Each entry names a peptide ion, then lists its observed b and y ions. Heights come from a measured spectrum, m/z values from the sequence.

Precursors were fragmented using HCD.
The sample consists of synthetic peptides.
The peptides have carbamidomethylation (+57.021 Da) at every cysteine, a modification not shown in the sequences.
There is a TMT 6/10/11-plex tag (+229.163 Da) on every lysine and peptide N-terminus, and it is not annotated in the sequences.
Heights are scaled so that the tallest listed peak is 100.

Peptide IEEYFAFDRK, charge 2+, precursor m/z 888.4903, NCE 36
[343.254 50] "b1"
[376.276 59] "y1"
[433.258 2] "y5 2+"
[472.297 46] "b2"
[506.793 2] "y6 2+"
[532.377 100] "y2"
[588.324 13] "y7 2+"
[601.339 51] "b3"
[647.404 9] "y3"
[652.845 14] "y8 2+"
[700.856 11] "b9 2+"
[717.367 6] "y9 2+"
[764.403 36] "b4"
[794.472 8] "y4"
[865.509 21] "y5"
[911.471 26] "b5"
[982.508 24] "b6"
[1012.578 22] "y6"
[1129.577 12] "b7"
[1175.641 36] "y7"
[1244.604 59] "b8"
[1304.684 28] "y8"
[1400.705 10] "b9"
[1433.726 43] "y9"

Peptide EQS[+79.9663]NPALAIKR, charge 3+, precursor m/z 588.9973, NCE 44
[175.119 100] "y1"
[323.234 4] "y3 2+"
[358.753 9] "y4 2+"
[359.213 57] "b1"
[415.295 9] "y5 2+"
[487.271 30] "b2"
[499.340 43] "y7 2+"
[532.377 8] "y2"
[556.361 67] "y8 2+"
[716.498 19] "y4"
[768.313 6] "b4"
[829.582 17] "y5"
[900.619 9] "y6"
[997.672 22] "y7"
[1111.715 4] "y8"

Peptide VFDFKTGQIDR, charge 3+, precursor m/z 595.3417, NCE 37
[175.119 100] "y1"
[290.146 5] "y2"
[329.239 31] "b1"
[403.230 3] "y3"
[476.307 10] "b2"
[523.811 3] "y7 2+"
[548.334 25] "b5 2+"
[588.310 13] "y5"
[591.334 89] "b3"
[597.346 100] "y8 2+"
[598.858 14] "b6 2+"
[627.368 20] "b7 2+"
[654.859 8] "y9 2+"
[689.358 14] "y6"
[691.398 48] "b8 2+"
[728.393 38] "y10 2+"
[738.402 7] "b4"
[747.940 5] "b9 2+"
[805.453 74] "b10 2+"
[1046.616 2] "y7"
[1193.684 3] "y8"
[1308.711 4] "y9"
[1455.779 11] "y10"

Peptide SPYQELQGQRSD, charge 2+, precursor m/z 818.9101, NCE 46
[134.045 3] "y1"
[221.077 8] "y2"
[317.202 100] "b1"
[377.178 17] "y3"
[414.255 7] "b2"
[505.237 9] "y4"
[562.258 26] "y5"
[577.318 66] "b3"
[690.317 14] "y6"
[705.377 60] "b4"
[803.401 38] "y7"
[834.419 78] "b5"
[932.443 15] "y8"
[947.504 10] "b6"
[1060.502 10] "y9"
[1075.562 6] "b7"
[1223.565 11] "y10"
[1320.618 26] "y11"

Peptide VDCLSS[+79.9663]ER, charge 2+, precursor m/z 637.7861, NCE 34
[175.119 100] "y1"
[304.162 53] "y2"
[329.239 27] "b1"
[444.266 79] "b2"
[604.296 45] "b3"
[717.380 56] "b4"
[804.412 6] "b5"